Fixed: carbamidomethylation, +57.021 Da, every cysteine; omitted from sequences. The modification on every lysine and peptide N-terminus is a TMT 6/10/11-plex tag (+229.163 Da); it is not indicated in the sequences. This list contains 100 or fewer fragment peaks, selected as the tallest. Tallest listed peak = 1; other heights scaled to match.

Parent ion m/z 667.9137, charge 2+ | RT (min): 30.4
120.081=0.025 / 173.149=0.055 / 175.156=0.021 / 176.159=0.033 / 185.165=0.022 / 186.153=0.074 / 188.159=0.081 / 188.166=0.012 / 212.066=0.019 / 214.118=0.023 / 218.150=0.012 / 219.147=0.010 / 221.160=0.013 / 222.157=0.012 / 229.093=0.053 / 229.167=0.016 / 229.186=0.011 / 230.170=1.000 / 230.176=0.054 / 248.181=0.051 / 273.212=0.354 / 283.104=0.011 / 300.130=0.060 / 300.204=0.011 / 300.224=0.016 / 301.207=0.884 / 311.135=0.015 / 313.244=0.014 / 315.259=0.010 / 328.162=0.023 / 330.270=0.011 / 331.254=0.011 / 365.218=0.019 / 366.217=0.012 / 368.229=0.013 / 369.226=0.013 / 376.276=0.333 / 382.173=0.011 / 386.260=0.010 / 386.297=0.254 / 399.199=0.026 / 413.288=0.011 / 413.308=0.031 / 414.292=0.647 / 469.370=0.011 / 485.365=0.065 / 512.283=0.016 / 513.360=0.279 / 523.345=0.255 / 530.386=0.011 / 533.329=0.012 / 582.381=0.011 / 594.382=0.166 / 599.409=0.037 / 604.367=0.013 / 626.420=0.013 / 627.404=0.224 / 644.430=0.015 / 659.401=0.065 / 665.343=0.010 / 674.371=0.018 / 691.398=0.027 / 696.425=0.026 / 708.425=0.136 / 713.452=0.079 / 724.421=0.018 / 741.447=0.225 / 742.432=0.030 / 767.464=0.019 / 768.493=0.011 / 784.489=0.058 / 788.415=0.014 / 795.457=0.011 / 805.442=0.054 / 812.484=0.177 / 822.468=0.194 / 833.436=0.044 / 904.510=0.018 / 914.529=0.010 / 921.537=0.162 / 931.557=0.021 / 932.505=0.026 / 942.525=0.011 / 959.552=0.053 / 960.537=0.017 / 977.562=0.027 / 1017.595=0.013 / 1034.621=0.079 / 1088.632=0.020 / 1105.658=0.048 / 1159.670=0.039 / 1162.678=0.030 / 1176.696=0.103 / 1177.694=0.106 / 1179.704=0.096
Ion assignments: 376.276 y1, 523.345 y2, 594.382 y3, 708.425 y4, 822.468 y5, 921.537 y6, 1034.621 y7, 301.207 b1, 414.292 b2, 513.360 b3, 627.404 b4, 741.447 b5, 812.484 b6, 959.552 b7, 691.398 y4-NH3, 805.442 y5-NH3, 904.510 y6-NH3, 1017.595 y7-NH3, 724.421 b5-NH3, 795.457 b6-NH3, 942.525 b7-NH3, 273.212 a1, 386.297 a2, 485.365 a3, 599.409 a4, 713.452 a5, 784.489 a6, 931.557 a7, 659.401 parent-NH3++, 214.118 VN internal, 229.093 NN internal, 300.130 NNA internal, 328.162 VNN internal, 399.199 VNNA internal, 120.081 imm(F), 230.170 intact tag
Call: AIVNNAFK - high, 99%
Modified residues: only the fixed ones | Mass error: +0.4 ppm | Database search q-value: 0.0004 | Measured neutral mass: 1333.813 Da

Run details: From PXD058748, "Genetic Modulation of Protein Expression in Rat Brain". The sample derives from Rattus norvegicus. The sample: material: whole brain. The proteins were cleaved with trypsin. The peptide ions were fragmented by HCD; the mass spectrometer was Orbitrap Fusion.